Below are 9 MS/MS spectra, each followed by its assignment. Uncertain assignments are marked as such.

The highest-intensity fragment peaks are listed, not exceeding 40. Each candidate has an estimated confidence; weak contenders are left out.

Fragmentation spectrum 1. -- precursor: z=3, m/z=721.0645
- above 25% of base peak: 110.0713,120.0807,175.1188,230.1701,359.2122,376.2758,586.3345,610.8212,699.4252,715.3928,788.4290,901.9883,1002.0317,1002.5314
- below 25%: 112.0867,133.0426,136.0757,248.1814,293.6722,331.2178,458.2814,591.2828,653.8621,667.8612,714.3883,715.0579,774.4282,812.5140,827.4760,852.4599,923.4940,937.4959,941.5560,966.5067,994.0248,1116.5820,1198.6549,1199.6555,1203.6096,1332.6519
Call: (tmt)-EVQLVETGGGLIQPGGSLR plus a sodium ion in place of a proton (+21.982 Da), site not determined [40%]; something else [60%]
Annotated peaks:
imm(R-NH3) 112.0867
y1 175.1188
intact tag 230.1701
y6(2+) 293.6722
a1 331.2178
b1 359.2122
b2 458.2814
b3 586.3345
b4 699.4252
y7 714.3883
precursor-H2O(3+) 715.0579
precursor-NH3(3+) 715.3928
y16(2+) 788.4290
y8 827.4760
y17(2+) 852.4599
y18(2+) 901.9883
b10-H2O 1203.6096

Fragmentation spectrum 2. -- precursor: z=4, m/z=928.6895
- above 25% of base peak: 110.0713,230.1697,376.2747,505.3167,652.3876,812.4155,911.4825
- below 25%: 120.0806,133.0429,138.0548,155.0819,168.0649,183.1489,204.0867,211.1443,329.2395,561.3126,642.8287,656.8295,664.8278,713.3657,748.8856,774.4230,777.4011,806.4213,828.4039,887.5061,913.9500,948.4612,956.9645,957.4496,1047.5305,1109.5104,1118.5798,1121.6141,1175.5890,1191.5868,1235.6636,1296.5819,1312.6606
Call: no reliable match

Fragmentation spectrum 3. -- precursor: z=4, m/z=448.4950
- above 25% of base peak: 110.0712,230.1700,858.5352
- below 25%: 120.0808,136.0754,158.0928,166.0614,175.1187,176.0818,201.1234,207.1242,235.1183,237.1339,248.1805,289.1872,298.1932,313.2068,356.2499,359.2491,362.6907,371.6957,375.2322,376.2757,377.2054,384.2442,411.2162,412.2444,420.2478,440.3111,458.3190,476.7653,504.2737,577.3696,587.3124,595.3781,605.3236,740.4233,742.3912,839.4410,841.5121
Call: no peptide assigned

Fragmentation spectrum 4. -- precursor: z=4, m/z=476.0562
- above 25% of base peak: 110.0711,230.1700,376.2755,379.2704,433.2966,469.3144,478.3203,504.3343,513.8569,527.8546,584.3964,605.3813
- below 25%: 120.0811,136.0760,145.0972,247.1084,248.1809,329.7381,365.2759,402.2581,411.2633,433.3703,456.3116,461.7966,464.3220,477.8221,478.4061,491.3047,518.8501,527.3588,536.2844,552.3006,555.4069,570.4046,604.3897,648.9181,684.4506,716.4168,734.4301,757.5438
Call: (tmt)-AK(tmt)VPTVLQ(deam)TAGK(tmt) [90%]
Annotated peaks:
intact tag 230.1700
b2(2+) 329.7381
y1 376.2755
b3(2+) 379.2704
internal PTVL 411.2633
y2 433.2966
b5-H2O(2+) 469.3144
b5(2+) 478.3203
y3 504.3343
b6-H2O(2+) 518.8501
b6(2+) 527.8546
b7(2+) 584.3964
y4 605.3813
b8(2+) 648.9181
y5-H2O 716.4168
y5 734.4301

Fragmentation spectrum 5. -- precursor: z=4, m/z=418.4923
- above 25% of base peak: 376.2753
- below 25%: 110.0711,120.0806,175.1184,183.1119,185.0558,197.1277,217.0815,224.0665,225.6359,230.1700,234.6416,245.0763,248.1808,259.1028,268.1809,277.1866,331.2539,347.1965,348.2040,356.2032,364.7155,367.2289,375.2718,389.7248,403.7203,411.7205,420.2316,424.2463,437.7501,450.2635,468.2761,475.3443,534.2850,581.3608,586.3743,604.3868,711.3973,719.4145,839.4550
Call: not identified

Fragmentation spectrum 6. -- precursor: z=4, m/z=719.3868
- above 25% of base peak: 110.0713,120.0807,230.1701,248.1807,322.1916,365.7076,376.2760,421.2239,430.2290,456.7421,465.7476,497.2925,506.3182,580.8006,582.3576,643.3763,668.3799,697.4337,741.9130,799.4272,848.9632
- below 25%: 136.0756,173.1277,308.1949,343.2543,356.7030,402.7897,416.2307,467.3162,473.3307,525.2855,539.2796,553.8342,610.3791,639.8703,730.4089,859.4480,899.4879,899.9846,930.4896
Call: (tmt)-LYHSEAFTVN(deam)FGDTEEAK(tmt)K(tmt) [95%]
Annotated peaks:
imm(H) 110.0713
imm(F) 120.0807
imm(Y) 136.0756
intact tag 230.1701
b3(2+) 322.1916
b1 343.2543
b4-H2O(2+) 356.7030
b4(2+) 365.7076
y1 376.2760
y3(2+) 402.7897
b5-H2O(2+) 421.2239
b5(2+) 430.2290
b6-H2O(2+) 456.7421
b6(2+) 465.7476
b2 506.3182
b7(2+) 539.2796
b8-H2O(2+) 580.8006
y6(2+) 582.3576
y7(2+) 639.8703
b3 643.3763
y8(2+) 668.3799
b4 730.4089
y9(2+) 741.9130
y10(2+) 799.4272
y11(2+) 848.9632
b5 859.4480
y12(2+) 899.4879
y12(2+) iso1 899.9846
b6 930.4896

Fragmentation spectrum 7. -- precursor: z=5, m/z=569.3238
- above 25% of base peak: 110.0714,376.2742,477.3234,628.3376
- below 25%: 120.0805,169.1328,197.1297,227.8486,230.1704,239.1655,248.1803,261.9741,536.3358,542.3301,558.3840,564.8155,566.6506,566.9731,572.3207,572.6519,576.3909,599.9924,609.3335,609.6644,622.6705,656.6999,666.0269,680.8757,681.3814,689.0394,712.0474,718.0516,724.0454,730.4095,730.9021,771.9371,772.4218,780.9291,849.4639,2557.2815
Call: (tmt)-HK(tmt)VYAC(pam)EVTHQGLSSPVTK(tmt) [65%]; something else [35%]
Annotated peaks:
imm(H) 110.0714
internal PV-CO 169.1328
internal PV 197.1297
intact tag 230.1704
y2(2+) 239.1655
y1 376.2742
y2 477.3234
y3-H2O 558.3840
b10(3+) 566.6506
y3 576.3909
b11(3+) 609.3335
b11(3+) iso1 609.6644
b12(3+) 628.3376
b13(3+) 666.0269
b7(2+) 680.8757
b7(2+) iso1 681.3814
b8(2+) 730.4095
b9-NH3(2+) 772.4218
b9(2+) 780.9291
b10(2+) 849.4639

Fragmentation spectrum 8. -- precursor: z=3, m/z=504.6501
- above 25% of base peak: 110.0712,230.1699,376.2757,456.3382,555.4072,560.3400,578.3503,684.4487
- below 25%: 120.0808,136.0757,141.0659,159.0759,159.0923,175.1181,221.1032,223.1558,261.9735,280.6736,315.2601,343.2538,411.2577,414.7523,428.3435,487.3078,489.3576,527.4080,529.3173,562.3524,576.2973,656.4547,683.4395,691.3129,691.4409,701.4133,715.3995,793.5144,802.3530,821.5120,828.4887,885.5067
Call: (tmt)-LLVEHIW(ox)K(tmt) [75%]; something else [25%]
Annotated peaks:
imm(H) 110.0712
imm(W) 159.0923
intact tag 230.1699
a1 315.2601
b1 343.2538
y1 376.2757
b5(2+) 411.2577
y4(2+) 414.7523
a2 428.3435
b2 456.3382
a3 527.4080
b3 555.4072
y2-H2O 560.3400
y2 578.3503
a4 656.4547
b4 684.4487
y3 691.4409
a5 793.5144
b5 821.5120
y4 828.4887

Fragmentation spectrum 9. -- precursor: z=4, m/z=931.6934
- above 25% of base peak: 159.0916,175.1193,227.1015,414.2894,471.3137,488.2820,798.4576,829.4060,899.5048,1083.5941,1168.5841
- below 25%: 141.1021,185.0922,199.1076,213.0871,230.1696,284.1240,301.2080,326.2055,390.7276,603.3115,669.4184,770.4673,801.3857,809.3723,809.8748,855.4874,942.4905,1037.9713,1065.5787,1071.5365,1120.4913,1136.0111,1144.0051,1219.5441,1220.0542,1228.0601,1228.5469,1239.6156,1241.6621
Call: (tmt)-AIGPTETPSWPAPDAAAEDSPGVAPELPEDEAIR and a calcium ion in place of two protons (+37.947 Da), position not fixed by the fragments [90%]
Annotated peaks:
imm(W) 159.0916
y1 175.1193
internal PS 185.0922
internal PT 199.1076
internal PD 213.0871
internal PE 227.1015
intact tag 230.1696
internal APD 284.1240
b1 301.2080
b2 414.2894
b3 471.3137
y4 488.2820
y5 603.3115
b5 669.4184
a6 770.4673
b6 798.4576
y7 829.4060
b7 899.5048
y8 942.4905
y20(2+) 1037.9713
b9-H2O 1065.5787
y9 1071.5365
b9 1083.5941
y22(2+) 1144.0051
y10 1168.5841
y24-NH3(2+) 1219.5441
y24-NH3(2+) iso1 1220.0542
y24(2+) 1228.0601
y11 1239.6156

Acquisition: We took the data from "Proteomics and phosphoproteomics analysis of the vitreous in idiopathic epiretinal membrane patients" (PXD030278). The biological material was derived from Homo sapiens. Conditions of this sample: material: vitreous humor. Enzyme: trypsin. Peptides were fragmented with HCD and the spectra were recorded on Orbitrap Exploris 480.